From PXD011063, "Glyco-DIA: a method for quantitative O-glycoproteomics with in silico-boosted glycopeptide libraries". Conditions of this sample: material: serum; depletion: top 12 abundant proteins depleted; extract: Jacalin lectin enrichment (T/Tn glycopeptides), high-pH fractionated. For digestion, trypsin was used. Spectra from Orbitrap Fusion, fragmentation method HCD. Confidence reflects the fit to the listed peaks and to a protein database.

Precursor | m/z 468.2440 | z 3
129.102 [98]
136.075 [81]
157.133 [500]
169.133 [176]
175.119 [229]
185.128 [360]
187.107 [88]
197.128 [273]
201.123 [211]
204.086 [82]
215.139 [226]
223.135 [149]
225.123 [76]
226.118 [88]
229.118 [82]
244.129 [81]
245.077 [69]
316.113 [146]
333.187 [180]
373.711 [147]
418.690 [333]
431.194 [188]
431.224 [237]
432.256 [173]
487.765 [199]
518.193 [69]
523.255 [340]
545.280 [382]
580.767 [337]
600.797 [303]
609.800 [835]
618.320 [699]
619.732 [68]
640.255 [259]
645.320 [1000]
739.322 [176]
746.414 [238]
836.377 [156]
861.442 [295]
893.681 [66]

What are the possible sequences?
LAEDIDKGEVSAR
Posterior probability: 99%

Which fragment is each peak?
175.119: y1 +R | 333.187: y3 +SA | 432.256: y4 +V | 618.320: y6 +GE | 746.414: y7 +K | 373.711: y7^2 | 861.442: y8 +D | 431.224: y8^2 | 487.765: y9^2 +I | 545.280: y10^2 +D | 609.800: y11^2 +E | 645.320: y12^2 +A | 185.128: b2 +LA | 600.797: y11-18^2 | 157.133: a2 | 187.107: VS internal | 201.123: DI-28 internal | 229.118: DI internal | 244.129: DK internal | 245.077: ED internal | 316.113: AED internal

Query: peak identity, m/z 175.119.
The ion y1 accounts for m/z 175.119: the last residue (R), charge 1+.

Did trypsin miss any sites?
1 missed, following K7.

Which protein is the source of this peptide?
Elongation factor 2 (EEF2, P13639), residues 613 to 625.